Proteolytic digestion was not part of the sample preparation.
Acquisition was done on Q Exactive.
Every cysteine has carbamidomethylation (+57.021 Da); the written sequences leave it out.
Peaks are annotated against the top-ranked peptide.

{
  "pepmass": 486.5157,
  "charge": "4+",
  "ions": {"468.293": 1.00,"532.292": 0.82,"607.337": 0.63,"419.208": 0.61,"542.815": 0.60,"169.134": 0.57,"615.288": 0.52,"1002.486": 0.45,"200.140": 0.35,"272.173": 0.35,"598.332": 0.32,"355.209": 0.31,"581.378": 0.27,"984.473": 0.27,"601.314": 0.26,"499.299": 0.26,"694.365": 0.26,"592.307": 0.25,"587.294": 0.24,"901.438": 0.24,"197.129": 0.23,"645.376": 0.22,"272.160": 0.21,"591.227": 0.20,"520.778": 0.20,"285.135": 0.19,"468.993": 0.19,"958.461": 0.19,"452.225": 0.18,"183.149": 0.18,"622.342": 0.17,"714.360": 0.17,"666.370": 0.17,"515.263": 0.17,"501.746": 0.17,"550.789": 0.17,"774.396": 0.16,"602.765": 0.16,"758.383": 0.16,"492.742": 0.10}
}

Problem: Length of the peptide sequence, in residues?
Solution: The peptide is 17 residues long.

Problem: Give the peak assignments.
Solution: 272.17 (y2 +RP); 419.21 (y3 +M[Oxidation]); 532.29 (y4 +L); 645.38 (y5 +L); 774.40 (y13^2+); 200.14 (b2 +AK); 550.79 (b10^2+); 601.31 (b11^2+ +T); 355.21 (y3-CH4SO); 468.29 (y4-CH4SO); 581.38 (y5-CH4SO); 592.31 (b11-H2O^2+)

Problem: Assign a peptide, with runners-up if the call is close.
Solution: AKPVSQMRMATPLLM[Oxidation]RP [99%]

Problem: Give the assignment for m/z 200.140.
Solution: The identity of the m/z 200.140 peak is b2: the first 2 residues (AK), charge 1+.

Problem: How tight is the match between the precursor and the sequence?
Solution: Calculated m/z 486.5151 implies an error of +1.1 ppm.

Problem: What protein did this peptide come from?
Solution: H-2 class II histocompatibility antigen gamma chain (Cd74, P04441, Mus musculus), residues 84 to 100.